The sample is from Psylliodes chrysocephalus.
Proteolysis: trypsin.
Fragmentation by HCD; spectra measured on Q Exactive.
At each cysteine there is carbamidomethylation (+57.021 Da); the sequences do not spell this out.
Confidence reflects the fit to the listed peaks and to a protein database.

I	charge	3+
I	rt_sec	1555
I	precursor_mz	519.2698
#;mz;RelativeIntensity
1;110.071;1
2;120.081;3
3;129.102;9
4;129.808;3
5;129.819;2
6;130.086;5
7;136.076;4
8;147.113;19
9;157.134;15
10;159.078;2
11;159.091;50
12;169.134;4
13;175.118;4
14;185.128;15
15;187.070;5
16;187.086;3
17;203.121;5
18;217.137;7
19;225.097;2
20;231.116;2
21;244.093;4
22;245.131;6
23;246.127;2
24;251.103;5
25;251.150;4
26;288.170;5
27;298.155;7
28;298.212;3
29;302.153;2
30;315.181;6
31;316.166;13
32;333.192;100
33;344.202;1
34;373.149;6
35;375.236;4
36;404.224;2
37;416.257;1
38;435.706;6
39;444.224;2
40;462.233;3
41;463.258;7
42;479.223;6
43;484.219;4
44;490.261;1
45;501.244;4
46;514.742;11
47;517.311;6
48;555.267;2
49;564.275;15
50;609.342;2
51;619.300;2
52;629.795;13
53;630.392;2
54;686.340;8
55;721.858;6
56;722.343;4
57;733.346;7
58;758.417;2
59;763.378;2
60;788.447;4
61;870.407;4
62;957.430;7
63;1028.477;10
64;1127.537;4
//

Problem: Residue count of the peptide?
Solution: It has 14 residues.

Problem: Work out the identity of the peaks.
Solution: 110.071 Imm-H | 157.134 a2 | 175.118 y1 | 185.128 b2 | 298.212 b3 | 302.153 internal MVA | 316.166 internal AIM | 344.202 internal IMV | 375.236 y3 | 435.706 y7^2+ | 479.223 y8^2+ | 490.261 y4 | 514.742 y9^2+ | 555.267 y10-H2O^2+ | 564.275 y10^2+ | 619.300 y5 | 629.795 y11^2+ | 686.340 y12^2+ | 721.858 y13^2+ | 733.346 y6 | 870.407 y7 | 957.430 y8 | 1028.477 y9 | 1127.537 y10

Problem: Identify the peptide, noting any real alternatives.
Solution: {"IAIMVASHNEDTVR": 0.99}

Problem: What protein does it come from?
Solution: Proline dehydrogenase (PSYICH_LOCUS14308, A0A9P0D8L2), residues 510 to 523.

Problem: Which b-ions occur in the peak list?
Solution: b2 and b3.